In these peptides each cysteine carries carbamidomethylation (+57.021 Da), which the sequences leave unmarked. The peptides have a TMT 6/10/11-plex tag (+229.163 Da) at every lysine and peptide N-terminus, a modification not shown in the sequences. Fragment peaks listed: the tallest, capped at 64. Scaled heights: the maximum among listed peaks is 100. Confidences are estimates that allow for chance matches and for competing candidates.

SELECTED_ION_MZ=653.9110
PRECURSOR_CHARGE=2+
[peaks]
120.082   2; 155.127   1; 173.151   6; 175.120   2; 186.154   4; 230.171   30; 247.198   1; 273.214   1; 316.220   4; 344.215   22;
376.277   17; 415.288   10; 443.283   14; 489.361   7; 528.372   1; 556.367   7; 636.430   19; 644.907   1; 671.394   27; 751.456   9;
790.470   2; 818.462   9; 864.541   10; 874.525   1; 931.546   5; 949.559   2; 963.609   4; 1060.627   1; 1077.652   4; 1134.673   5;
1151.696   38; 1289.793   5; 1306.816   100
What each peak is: {"1306.82": "precursor+", "230.17": "whole tag", "671.39": "b4+", "344.22": "b1+", "636.43": "y3+", "376.28": "y1+", "443.28": "b2+", "864.54": "y5+", "415.29": "a2+", "751.46": "y4+", "818.46": "b5+", "556.37": "b3+", "489.36": "y2+", "931.55": "b6+", "316.22": "a1+", "963.61": "y6+", "120.08": "imm. F", "790.47": "a5+", "644.91": "precursor-H2O++", "528.37": "a3+"}
Proposed peptide: NVLDFLK (almost certain, 99%)
Modified residues: only the fixed ones
Theoretical neutral mass: 1305.8062 Da
Matched intensity: 81%
Backbone bonds with an ion: 6 of 6
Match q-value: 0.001
Residues the ladder does not order: none

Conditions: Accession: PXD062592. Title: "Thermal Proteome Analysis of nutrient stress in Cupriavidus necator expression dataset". The analysed material came from Cupriavidus necator H16. Recorded for this sample: strain: H16; material: cells. Protease: trypsin. What were the spectra measured on? Q Exactive. Fragment m/z values are singly charged equivalents where a charge could be assigned, and as recorded otherwise.